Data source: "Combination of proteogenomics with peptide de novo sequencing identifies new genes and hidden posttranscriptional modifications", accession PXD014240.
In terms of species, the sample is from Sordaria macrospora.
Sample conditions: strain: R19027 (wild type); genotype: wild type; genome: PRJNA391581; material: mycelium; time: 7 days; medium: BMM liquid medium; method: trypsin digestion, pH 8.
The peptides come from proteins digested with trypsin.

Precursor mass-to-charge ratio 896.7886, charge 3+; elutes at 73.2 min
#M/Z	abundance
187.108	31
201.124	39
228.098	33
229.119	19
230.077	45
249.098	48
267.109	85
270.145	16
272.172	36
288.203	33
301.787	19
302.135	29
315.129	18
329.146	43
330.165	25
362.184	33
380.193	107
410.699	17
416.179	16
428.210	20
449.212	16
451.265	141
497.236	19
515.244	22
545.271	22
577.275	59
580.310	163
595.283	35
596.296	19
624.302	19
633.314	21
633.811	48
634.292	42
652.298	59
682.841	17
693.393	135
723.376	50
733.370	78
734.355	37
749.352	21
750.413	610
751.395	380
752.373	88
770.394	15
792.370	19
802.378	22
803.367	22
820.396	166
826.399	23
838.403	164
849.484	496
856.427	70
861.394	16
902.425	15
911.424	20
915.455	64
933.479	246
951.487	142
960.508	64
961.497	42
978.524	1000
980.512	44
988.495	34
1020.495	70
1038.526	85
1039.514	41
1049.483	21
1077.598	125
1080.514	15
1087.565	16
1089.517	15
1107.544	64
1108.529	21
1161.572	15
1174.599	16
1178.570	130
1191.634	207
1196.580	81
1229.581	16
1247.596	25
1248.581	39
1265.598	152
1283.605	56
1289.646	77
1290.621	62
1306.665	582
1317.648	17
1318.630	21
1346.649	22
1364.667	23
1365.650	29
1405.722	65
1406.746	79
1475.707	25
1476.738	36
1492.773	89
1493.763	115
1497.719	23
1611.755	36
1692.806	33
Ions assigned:
y2 +LR: 288.20
y3 +Y: 451.27
y4 +E: 580.31
y5 +L: 693.39
y6 +G: 750.41
y7 +V: 849.48
y8 +E: 978.52
y9 +V: 1077.60
y10 +N: 1191.63
y11 +D: 1306.67
y12 +V: 1405.72
y13 +S: 1492.77
y22(3+): 770.39
b2 +EH: 267.11
b3 +L: 380.19
b5 +SQ: 595.28
b6 +G: 652.30
b8 +VS: 838.40
b9 +L: 951.49
b10 +S: 1038.53
b12 +SA: 1196.58
b15 +SVD: 1497.72
b15(2+): 749.35
b16 +N: 1611.76
y8-H2O: 960.51
y8-NH3: 961.50
y10-NH3: 1174.60
y11-NH3: 1289.65
b2-H2O: 249.10
b3-H2O: 362.18
b4-H2O: 449.21
b5-H2O: 577.28
b6-H2O: 634.29
b7-H2O: 733.37
b7-NH3: 734.36
b8-H2O: 820.40
b8-H2O(2+): 410.70
b9-H2O: 933.48
b11-H2O: 1107.54
b11-NH3: 1108.53
b12-H2O: 1178.57
b13-H2O: 1265.60
b13-H2O(2+): 633.31
b14-H2O: 1364.67
b14-NH3: 1365.65
b14-H2O(2+): 682.84
b17-H2O: 1692.81
b18-H2O(2+): 911.42
VS internal: 187.11
LS internal: 201.12
VE internal: 229.12
DN internal: 230.08
SVD internal: 302.14
VDN internal: 329.15
SVDN internal: 416.18
Best match: EHLSQGVSLSSASVDNVEVGLEYLR
Match probability: 99%
Competing matches: none found
PTMs: none; Molecular formula: C115H186N32O42; Theoretical neutral mass: 2687.3402 Da; Mass error: +1.4 ppm; Explained intensity: 77%; Cleavages seen: 19 of 24; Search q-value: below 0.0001; Protein match: Mannosyl-oligosaccharide glucosidase (SMACR_02532, A0A8S8ZRW4); Location: 512-536; Observed mass: 2687.344 Da; Order not fixed by the main ion series: E1-H2, S4-Q5, V7-S8, S11-A12, L24-R25